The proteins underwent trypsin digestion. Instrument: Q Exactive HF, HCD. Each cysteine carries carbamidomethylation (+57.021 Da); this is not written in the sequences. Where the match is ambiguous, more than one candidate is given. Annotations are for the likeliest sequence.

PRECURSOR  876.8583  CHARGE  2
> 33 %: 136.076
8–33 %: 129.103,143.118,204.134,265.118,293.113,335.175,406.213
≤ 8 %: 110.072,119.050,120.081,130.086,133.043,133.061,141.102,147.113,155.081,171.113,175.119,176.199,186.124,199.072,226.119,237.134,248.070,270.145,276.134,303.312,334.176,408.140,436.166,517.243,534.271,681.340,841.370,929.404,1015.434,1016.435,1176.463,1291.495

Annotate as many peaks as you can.
147.113: y1 +K
204.134: y2 +G
335.175: y3 +M
406.213: y4 +A
534.271: y5 +Q
681.340: y6 +F
841.370: y7 +C
1015.434: y9 +SS
171.113: b2 +GL
334.176: b3 +Y
129.103: y1-18
130.086: y1-17
186.124: y2-18
517.243: y5-17
143.118: a2
248.070: internal CS
265.118: internal YE-28
276.134: internal FQ
293.113: internal YE
408.140: internal YED
436.166: internal CFQ
120.081: immonium F
133.043: immonium C(cam)
136.076: immonium Y

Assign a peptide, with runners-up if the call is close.
GLYEDCSSCFQAMGK [99%]

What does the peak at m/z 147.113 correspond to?
m/z 147.113 is due to y1, that is, the last residue (K), charge 1+.

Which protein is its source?
Cytokine-like nuclear factor N-PAC (Glyr1, Q922P9), residues 401 to 415.

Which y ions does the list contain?
y1, y2, y3, y4, y5, y6, y7 and y9.

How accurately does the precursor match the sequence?
The error is +3.8 ppm relative to the theoretical m/z of 876.8549.